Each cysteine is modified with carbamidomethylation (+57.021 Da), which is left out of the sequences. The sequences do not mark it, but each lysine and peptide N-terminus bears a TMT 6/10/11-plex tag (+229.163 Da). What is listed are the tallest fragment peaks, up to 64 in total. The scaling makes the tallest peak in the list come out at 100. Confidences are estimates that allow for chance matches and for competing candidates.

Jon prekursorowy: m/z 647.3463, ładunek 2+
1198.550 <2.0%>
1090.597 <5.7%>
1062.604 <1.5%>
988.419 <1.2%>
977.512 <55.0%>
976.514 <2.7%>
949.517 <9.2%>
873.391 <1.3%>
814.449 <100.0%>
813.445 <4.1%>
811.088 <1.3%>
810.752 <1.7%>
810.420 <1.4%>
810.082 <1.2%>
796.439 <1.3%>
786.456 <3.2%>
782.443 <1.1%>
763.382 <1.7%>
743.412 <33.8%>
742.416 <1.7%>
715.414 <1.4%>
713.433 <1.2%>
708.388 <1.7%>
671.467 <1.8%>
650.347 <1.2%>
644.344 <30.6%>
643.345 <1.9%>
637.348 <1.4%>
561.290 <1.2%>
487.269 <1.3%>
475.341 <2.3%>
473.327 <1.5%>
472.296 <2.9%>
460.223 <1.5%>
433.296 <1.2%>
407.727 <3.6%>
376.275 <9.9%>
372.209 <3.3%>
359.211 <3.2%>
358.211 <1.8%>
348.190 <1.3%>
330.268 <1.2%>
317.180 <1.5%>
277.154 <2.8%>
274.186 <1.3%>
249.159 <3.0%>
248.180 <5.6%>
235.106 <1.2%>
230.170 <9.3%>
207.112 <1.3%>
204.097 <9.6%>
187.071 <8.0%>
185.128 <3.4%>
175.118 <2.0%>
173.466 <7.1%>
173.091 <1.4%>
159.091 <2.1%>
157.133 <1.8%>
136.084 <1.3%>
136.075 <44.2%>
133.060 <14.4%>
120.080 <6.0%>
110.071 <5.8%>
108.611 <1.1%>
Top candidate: EIGDVAYLAN
Reliability: 99%
Mods: only the fixed ones
Molecular formula: C55[13C]4H93N12[15N]O19
Calculated mass: 1292.6815 Da
Matched intensity: 79%
From protein: Phosphoribosylaminoimidazole carboxylase (CTHT_0054820, G0SBU5)
Location: 600-609
Protein's organism: Chaetomium thermophilum
Precursor neutral mass: 1292.678 Da
Cleavage: one end was not made by the enzyme
Order not shown by the fragments: G3-D4
Peaks accounted for: 814.449 [b6]; 977.512 [b7]; 136.075 [Y immonium]; 743.412 [b5]; 644.344 [b4]; 133.060 [y1]; 204.097 [y2]; 230.170 [intact tag]; 949.517 [a7]; 187.071 [y2-NH3]; 1090.597 [b8]; 185.128 [LA internal]; 359.211 [b1]; 786.456 [a6]; 249.159 [YL-CO internal]; 472.296 [b2]; 277.154 [YL internal]; 157.133 [LA-CO internal]; 317.180 [y3]; 1062.604 [a8]; 715.414 [a5]; 348.190 [AYL internal]; 796.439 [b6-H2O]; 207.112 [AY-CO internal]; 650.347 [y6]; 235.106 [AY internal]

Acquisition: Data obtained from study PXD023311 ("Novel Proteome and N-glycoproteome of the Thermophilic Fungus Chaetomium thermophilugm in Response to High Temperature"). The biological source of the sample is Thermochaetoides thermophila. Proteins were cut into peptides with trypsin. Fragmentation was carried out by HCD, with Q Exactive Plus as the instrument.